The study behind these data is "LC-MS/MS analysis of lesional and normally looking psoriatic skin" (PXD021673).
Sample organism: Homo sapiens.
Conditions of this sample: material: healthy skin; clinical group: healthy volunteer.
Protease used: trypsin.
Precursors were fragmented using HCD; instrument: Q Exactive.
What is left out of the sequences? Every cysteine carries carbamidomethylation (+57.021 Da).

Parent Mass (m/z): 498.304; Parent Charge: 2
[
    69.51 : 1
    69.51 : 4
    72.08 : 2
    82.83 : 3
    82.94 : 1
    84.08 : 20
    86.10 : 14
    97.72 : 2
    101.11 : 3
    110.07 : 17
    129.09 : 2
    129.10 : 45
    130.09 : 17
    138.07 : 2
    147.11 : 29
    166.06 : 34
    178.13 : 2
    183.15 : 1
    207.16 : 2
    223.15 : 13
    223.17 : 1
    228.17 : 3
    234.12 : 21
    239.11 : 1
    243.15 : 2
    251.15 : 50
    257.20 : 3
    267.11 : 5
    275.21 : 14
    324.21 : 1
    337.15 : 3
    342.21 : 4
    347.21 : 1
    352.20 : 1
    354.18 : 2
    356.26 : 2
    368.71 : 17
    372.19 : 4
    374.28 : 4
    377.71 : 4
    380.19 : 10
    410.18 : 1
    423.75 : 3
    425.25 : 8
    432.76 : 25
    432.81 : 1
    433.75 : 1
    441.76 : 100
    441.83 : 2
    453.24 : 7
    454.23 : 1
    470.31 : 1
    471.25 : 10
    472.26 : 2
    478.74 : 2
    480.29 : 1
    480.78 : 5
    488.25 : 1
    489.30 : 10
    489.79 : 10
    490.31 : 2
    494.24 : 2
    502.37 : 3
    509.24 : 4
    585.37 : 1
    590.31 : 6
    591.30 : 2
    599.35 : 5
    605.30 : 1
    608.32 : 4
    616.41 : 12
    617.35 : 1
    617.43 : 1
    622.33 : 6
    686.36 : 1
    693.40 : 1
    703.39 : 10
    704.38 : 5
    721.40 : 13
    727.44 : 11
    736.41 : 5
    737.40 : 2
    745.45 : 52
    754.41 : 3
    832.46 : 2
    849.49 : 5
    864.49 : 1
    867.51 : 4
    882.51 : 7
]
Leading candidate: IHENKVKK
Est. probability: 99%
Share of listed intensity explained: 76%
From protein: Asporin (ASPN, Q9BXN1)
Organism: Homo sapiens
Neutral mass: 994.593 Da
Residues whose order the peaks leave open: none
Peak labels: 72.08 = immonium V | 84.08 = immonium K-NH3 | 86.10 = immonium L/I | 101.11 = immonium K | 110.07 = immonium H | 129.10 = y1-H2O | 130.09 = y1-NH3 | 147.11 = y1 | 223.15 = a2 | 228.17 = int KV | 239.11 = int HE-CO | 243.15 = int NK | 251.15 = b2 | 257.20 = y2-H2O | 267.11 = int HE | 275.21 = y2 | 342.21 = int NKV | 352.20 = a3 | 354.18 = int ENK-H2O | 356.26 = y3-H2O | 372.19 = int ENK | 374.28 = y3 | 380.19 = b3 | 425.25 = b7++ | 432.76 = y7-H2O++ | 441.76 = y7++ | 470.31 = int NKVK | 471.25 = int ENKV | 489.30 = precursor-H2O++ | 489.79 = precursor-NH3++ | 494.24 = b4 | 502.37 = y4 | 509.24 = int HENK | 616.41 = y5 | 622.33 = b5 | 693.40 = a6 | 703.39 = b6-H2O | 721.40 = b6 | 727.44 = y6-H2O | 745.45 = y6 | 832.46 = b7-NH3 | 849.49 = b7 | 882.51 = y7